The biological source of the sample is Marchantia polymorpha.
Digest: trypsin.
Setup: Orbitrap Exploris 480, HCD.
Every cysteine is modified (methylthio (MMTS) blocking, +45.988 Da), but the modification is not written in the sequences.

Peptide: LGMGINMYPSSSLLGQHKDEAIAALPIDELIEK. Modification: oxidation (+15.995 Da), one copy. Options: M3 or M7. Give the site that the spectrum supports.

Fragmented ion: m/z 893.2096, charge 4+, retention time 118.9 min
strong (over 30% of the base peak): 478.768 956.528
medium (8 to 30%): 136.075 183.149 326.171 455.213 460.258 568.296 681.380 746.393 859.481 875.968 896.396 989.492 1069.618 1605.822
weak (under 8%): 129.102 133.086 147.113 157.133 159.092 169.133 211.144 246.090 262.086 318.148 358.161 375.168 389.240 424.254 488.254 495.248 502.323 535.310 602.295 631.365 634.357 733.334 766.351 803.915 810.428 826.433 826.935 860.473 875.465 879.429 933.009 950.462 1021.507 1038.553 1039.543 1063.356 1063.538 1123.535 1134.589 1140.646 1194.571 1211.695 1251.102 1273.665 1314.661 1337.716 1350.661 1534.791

Evidence: b3 at 318.148, b4 at 375.168 and b5 at 488.254. Fits M3. Does not fit M7. The modification is placed on M3, which gives LGM[+15.9949]GINMYPSSSLLGQHKDEAIAALPIDELIEK.

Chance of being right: 99%
Peak assignments:
- 129.10: y1-H2O
- 136.08: imm. Y
- 147.11: y1
- 183.15: internal LP-CO
- 211.14: internal LP
- 246.09: internal NM
- 262.09: internal GM[+15.9949]G
- 318.15: b3
- 326.17: internal PID
- 358.16: internal IDE
- 375.17: b4
- 389.24: y3
- 424.25: b5-CH4SO
- 455.21: internal PIDE
- 460.26: a5
- 478.77: y8++
- 488.25: b5
- 502.32: y4
- 535.31: y9++
- 568.30: internal PIDEL
- 602.30: b6
- 631.37: y5
- 681.38: internal PIDELI
- 733.33: b7
- 746.39: y6
- 859.48: y7
- 875.97: y16-NH3++
- 896.40: b8
- 956.53: y8
- 1069.62: y9
- 1123.54: b21++
- 1140.65: y10
- 1211.70: y11
- 1251.10: b24++
- 1337.72: y25++